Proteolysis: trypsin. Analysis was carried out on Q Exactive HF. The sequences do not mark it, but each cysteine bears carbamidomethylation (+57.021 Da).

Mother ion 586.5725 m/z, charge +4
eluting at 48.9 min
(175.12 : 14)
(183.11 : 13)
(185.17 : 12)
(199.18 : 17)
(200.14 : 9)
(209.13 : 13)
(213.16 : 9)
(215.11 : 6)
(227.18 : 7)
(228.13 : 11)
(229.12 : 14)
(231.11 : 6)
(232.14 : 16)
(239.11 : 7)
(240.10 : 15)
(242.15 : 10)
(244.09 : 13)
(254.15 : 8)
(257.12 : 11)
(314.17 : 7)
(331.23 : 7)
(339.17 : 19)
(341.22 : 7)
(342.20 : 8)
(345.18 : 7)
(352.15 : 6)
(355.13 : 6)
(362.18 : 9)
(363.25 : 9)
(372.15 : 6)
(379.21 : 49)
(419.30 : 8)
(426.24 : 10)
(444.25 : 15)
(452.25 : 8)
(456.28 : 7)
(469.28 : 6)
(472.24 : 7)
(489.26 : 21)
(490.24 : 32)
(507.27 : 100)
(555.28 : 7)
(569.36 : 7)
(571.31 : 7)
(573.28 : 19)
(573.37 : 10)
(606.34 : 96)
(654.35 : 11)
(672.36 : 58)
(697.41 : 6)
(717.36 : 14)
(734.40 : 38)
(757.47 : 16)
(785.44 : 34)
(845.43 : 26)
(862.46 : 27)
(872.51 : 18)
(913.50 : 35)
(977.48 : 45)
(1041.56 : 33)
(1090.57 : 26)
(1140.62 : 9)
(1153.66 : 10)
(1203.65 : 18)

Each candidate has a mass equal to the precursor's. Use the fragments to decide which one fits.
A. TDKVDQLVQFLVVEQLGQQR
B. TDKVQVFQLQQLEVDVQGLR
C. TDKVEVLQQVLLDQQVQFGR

Option C. In terms of matched b and y ions, the counts are 3 for A, 3 for B and 17 for C.

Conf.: secure
Fragment annotation:
175.12: y(1) +R
232.14: y(2) +G
379.21: y(3) +F
507.27: y(4) +Q
606.34: y(5) +V
734.40: y(6) +Q
862.46: y(7) +Q
977.48: y(8) +D
1090.57: y(9) +L
1203.65: y(10) +L
345.18: b(3) +TDK
444.25: b(4) +V
672.36: b(6) +EV
785.44: b(7) +L
913.50: b(8) +Q
1041.56: b(9) +Q
1140.62: b(10) +V
215.11: y(2)-NH3
362.18: y(3)-NH3
489.26: y(4)-H2O
490.24: y(4)-NH3
717.36: y(6)-NH3
845.43: y(7)-NH3
426.24: b(4)-H2O
555.28: b(5)-H2O
654.35: b(6)-H2O
185.17: internal VL-CO
199.18: internal LL-CO
200.14: internal QV-CO
213.16: internal VL
227.18: internal LL
228.13: internal QV
229.12: internal VE
242.15: internal LQ
244.09: internal DQ
257.12: internal QQ
341.22: internal VLQ
342.20: internal EVL
372.15: internal DQQ
456.28: internal KVEV
469.28: internal VLQQ